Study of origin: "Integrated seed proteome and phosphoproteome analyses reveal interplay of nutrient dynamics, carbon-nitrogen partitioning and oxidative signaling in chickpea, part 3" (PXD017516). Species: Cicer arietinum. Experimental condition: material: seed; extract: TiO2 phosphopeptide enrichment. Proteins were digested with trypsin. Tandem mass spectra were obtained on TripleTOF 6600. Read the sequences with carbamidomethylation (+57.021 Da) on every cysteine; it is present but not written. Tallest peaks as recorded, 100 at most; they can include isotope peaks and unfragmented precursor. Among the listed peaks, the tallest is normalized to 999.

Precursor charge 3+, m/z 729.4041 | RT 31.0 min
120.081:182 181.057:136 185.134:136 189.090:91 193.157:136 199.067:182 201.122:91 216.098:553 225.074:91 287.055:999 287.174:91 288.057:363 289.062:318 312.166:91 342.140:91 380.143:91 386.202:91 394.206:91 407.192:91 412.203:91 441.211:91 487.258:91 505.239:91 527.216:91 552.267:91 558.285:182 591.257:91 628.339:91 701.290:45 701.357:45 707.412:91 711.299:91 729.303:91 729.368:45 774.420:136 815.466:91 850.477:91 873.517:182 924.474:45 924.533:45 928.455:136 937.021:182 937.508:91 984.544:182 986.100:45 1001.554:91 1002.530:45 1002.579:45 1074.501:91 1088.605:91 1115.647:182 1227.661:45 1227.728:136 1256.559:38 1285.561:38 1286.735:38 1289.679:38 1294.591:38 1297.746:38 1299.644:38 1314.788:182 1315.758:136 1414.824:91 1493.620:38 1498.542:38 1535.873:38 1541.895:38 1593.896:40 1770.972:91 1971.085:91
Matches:
1. SQVTAASGAVSLIQVQEELKK (confidence 99%)
Error: -2.3 ppm
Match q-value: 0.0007
Organism: Cicer arietinum
Measured neutral mass: 2185.190 Da
Peak labels:
| m/z | ion |
|---|---|
| 199.067 | b2-17 |
| 216.098 | b2 |
| 287.174 | a3 |
| 487.258 | b5 |
| 558.285 | b6 |
| 707.412 | y12^2+ |
| 774.420 | y6 |
| 850.477 | y16^2+ |
| 873.517 | y7 |
| 984.544 | y8-17 |
| 1001.554 | y8 |
| 1227.728 | y10 |
| 1297.746 | y11-17 |
| 1314.788 | y11 |
| 1541.895 | y14 |
| 1770.972 | y17 |
| 1971.085 | y19 |